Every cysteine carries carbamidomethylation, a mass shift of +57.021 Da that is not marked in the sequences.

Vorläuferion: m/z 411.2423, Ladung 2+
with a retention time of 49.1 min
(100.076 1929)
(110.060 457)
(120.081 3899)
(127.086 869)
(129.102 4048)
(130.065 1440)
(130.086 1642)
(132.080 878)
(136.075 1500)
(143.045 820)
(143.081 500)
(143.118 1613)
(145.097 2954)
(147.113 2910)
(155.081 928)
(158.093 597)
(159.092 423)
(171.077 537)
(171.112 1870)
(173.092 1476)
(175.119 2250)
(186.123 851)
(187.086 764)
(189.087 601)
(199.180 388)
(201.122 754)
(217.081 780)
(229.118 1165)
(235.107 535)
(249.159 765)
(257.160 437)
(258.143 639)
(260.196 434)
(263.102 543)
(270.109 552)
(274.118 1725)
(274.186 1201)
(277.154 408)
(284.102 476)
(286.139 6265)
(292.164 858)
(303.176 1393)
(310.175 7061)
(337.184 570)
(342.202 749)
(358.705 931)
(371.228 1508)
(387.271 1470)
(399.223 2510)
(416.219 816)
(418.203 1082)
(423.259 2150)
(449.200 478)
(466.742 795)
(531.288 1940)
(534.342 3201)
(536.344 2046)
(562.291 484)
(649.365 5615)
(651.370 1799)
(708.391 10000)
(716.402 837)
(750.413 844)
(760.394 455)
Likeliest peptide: LGDIIYK [99%]
Elemental formula: C39H64N8O11 | Calculated mass: 820.4695 Da | Mass error: +0.7 ppm | Measured neutral mass: 820.470 Da | Order not fixed by the main ion series: none
Fragment matches:
y1: 147.113
y2: 310.175
y3: 423.259
y4: 536.344
y5: 651.370
y6: 708.391
b2: 171.112
b3: 286.139
b4: 399.223
y1-H2O: 129.102
y1-NH3: 130.086
y2-H2O: 292.164
a2: 143.118
a3: 258.143
a4: 371.228
int DI-CO: 201.122
int DI: 229.118
int IY-CO: 249.159
int IY: 277.154
int DII: 342.202
Y immonium: 136.075
Probable co-eluting peptide: DWTDGKLDGAR, charge 3, m/z 411.87; its peaks: y1 175.119, y3 303.176, y4 418.203, y5 531.288, y7 716.402

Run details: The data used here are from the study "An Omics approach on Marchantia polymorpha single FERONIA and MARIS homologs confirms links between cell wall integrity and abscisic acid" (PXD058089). The sample comes from Marchantia polymorpha. Experimental condition: run type: fraction series; material: thallus with rhizoids; pooled conditions: Tak-1, Tak-2, Mpfer-1, Mpmri-1; extract: strong cation exchange fractionation; fraction: SCX fraction 7. Enzyme used for proteolysis: trypsin. The instrument in this experiment was Q Exactive Plus; ions were fragmented by HCD.